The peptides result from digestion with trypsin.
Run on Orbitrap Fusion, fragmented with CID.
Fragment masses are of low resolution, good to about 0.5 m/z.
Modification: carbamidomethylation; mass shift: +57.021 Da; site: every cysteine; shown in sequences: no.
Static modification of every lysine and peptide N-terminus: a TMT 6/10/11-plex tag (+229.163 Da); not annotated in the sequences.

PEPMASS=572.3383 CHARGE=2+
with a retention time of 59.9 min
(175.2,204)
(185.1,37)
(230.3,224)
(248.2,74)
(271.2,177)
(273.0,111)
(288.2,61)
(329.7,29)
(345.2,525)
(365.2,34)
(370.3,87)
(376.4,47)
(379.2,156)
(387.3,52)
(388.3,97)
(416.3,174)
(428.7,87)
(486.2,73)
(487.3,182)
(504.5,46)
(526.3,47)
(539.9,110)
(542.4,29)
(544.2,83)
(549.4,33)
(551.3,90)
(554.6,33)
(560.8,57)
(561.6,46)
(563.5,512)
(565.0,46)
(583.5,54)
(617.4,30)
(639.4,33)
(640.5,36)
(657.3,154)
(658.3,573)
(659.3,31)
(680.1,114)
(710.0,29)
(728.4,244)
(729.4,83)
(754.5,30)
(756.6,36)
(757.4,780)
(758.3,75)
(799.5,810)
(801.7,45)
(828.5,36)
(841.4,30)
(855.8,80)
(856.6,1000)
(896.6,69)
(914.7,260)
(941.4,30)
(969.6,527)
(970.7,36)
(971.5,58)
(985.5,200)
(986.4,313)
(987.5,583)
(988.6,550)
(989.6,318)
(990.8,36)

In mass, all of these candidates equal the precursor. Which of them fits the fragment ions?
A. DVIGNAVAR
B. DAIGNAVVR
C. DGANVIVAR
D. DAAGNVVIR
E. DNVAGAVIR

D, that is, DAAGNVVIR. Totals of matched b and y ions: 6 for A, 7 for B, 4 for C, 17 for D and 8 for E.

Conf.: 99%
Marked peaks: 175.2 = y1 | 271.2 = y2-NH3 | 288.2 = y2 | 345.2 = b1 | 370.3 = y3-NH3 | 387.3 = y3 | 388.3 = a2 | 416.3 = b2 | 487.3 = b3 | 526.3 = b4-H2O | 544.2 = b4 | 563.5 = precursor-H2O 2+ | 583.5 = y5-NH3 | 639.4 = y6-H2O | 657.3 = y6 | 658.3 = b5 | 659.3 = b5 M+1 | 728.4 = y7 | 729.4 = y7 M+1 | 757.4 = b6 | 758.3 = b6 M+1 | 799.5 = y8 | 828.5 = a7 | 856.6 = b7 | 969.6 = b8 | 970.7 = b8 M+1